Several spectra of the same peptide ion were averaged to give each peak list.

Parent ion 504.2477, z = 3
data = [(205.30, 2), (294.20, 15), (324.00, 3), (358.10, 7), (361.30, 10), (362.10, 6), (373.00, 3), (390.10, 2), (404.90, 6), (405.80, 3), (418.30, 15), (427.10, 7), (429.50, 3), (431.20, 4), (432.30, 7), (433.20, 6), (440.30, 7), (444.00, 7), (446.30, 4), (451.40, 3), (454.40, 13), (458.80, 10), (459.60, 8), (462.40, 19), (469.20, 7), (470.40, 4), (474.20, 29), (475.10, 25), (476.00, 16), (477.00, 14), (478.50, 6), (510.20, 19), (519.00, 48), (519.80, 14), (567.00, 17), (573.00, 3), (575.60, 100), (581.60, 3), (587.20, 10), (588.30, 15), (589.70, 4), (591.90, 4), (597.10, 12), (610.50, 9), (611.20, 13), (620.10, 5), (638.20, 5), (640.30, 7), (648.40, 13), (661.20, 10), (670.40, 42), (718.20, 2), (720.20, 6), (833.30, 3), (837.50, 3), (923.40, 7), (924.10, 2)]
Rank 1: VAFSGGEFQLNADR
Est. probability: 0.99
Modified residues: none
Explained intensity: 45%
Backbone bonds with an ion: 6 of 13
Protein match: Protein YdgA (ydgA, P77804)
Protein positions: 171-184
Organism: Escherichia coli
Annotation: 361.30 -> y3 | 432.30 -> y7(2+) | 462.40 -> b9(2+) or b5 | 519.00 -> b10(2+) | 567.00 -> b11-H2O(2+) | 575.60 -> b11(2+) | 588.30 -> y5 | 611.20 -> b12(2+) | 648.40 -> b7 | 670.40 -> y12(2+) | 923.40 -> b9

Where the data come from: The sample was sourced from Escherichia coli. How were the ions fragmented? By CID. Fragments were measured at unit resolution, so match them within 0.5 m/z.